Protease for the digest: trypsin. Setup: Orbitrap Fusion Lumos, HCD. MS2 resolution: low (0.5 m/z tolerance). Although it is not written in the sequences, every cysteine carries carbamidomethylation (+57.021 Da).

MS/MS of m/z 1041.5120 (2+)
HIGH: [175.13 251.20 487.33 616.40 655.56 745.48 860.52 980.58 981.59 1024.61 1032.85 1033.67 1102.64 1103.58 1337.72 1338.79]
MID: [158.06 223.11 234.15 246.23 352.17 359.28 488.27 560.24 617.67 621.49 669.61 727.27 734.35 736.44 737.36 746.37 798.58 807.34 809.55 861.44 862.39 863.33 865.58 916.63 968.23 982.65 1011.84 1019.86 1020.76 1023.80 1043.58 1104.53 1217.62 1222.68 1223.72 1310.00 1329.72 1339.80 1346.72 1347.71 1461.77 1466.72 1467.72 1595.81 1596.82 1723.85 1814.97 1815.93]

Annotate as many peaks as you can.
175.13: y1
246.23: y2
359.28: y3
487.33: y4
616.40: y5
745.48: y6
860.52: y7
1102.64: y9
1217.62: y10
1346.72: y11
1461.77: y12
809.55: y13++
916.63: y15++
251.20: b2
352.17: b3
621.49: b5
736.44: b6
865.58: b7
980.58: b8
1222.68: b10
1337.72: b11
669.61: b11++
1466.72: b12
1595.81: b13
798.58: b13++
1723.85: b14
1329.72: y11-NH3
1814.97: y15-NH3
234.15: b2-NH3
223.11: a2
1032.85: parent-H2O++
488.27: y4 iso1
737.36: b6 iso1
746.37: y6 iso1
861.44: y7 iso1
981.59: b8 iso1
1103.58: y9 iso1
1223.72: b10 iso1
1338.79: b11 iso1
1347.71: y11 iso1
1467.72: b12 iso1
1596.82: b13 iso1
1815.93: y15-NH3 iso1

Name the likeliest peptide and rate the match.
LHTLRDEDLEDEEQLAR - 0.99